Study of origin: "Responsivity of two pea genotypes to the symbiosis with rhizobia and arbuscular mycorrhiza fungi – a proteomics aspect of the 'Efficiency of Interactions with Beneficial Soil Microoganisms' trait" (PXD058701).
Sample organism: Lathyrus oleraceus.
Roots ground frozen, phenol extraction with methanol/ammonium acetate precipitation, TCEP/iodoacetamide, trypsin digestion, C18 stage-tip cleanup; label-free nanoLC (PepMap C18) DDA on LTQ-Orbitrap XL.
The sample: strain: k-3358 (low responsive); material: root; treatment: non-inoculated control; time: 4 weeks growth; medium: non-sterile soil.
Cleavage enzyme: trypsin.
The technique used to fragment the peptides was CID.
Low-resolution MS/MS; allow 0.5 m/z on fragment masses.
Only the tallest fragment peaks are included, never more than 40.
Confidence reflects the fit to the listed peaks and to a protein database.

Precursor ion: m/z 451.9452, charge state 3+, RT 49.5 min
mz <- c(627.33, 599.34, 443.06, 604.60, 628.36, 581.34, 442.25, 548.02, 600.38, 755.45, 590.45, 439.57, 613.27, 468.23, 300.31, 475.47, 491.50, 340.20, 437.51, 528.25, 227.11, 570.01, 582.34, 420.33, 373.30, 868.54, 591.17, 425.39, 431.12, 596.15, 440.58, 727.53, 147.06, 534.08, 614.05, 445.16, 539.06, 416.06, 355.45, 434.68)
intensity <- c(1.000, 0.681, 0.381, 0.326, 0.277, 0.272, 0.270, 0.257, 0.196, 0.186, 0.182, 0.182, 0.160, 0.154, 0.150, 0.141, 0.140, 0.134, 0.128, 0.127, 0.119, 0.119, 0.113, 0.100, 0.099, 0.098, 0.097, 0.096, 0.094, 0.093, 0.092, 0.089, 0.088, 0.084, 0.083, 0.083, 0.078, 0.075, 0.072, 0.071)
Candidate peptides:
1. VRNTGVKPEILK (very high)
PTMs: none
Chemical formula: C60H108N18O17
Bonds covered: 7 of 11
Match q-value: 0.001
Source protein: 2-oxoglutarate dehydrogenase, mitochondrial (KIW84_035600, A0A9D4Y1Z3)
Order not shown by the fragments: V1-T4, P8-E9
Peak annotations: y1 = 147.06, y5²⁺ = 300.31, y6-H2O²⁺ = 355.45, y3 = 373.30, y8²⁺ = 442.25, b9²⁺ = 491.50, b5 = 528.25, b10-H2O²⁺ = 539.06, b10²⁺ = 548.02, y5-H2O = 581.34, y5 = 599.34, y5 13C = 600.38, b11²⁺ = 604.60, b6 = 627.33, b6 13C = 628.36, y6 = 727.53, b7 = 755.45